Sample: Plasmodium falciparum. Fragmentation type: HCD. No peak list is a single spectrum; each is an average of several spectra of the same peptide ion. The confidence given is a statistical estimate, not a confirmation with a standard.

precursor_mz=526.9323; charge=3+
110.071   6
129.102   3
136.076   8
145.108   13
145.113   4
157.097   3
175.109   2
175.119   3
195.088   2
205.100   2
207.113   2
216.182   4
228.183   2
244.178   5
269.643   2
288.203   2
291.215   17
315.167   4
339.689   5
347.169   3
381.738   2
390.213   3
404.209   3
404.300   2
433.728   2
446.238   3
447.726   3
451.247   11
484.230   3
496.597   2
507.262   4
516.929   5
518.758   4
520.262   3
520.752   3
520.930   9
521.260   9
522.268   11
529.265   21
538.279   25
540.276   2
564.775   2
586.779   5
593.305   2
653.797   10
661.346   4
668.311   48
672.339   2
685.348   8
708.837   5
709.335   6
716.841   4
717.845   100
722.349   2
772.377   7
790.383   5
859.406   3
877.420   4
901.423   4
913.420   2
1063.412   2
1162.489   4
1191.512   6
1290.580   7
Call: (itraq4)-VYDRESFSC(cam)K(itraq4)
Reliability: 0.99
Mods: an iTRAQ 4-plex tag on the N-terminus, carbamidomethylation on C9 and an iTRAQ 4-plex tag on K10; Bonds covered: 9 of 9; Order taken from the database: none
Labelled peaks: 136.076 [immonium Y]; 145.108 [cleaved tag]; 216.182 [a1]; 244.178 [b1]; 269.643 [y3^2]; 291.215 [y1]; 339.689 [b4^2]; 404.209 [b5^2]; 447.726 [b6^2]; 451.247 [y2]; 520.262 [y3-H2O]; 520.752 [y7-NH3^2]; 520.930 [p-H2O^3]; 521.260 [b7^2]; 522.268 [b3]; 529.265 [y7^2]; 538.279 [y3]; 564.775 [b8^2]; 586.779 [y8^2]; 661.346 [b4-NH3]; 668.311 [y9^2]; 685.348 [y4]; 772.377 [y5]; 790.383 [b5-NH3]; 877.420 [b6-NH3]; 901.423 [y6]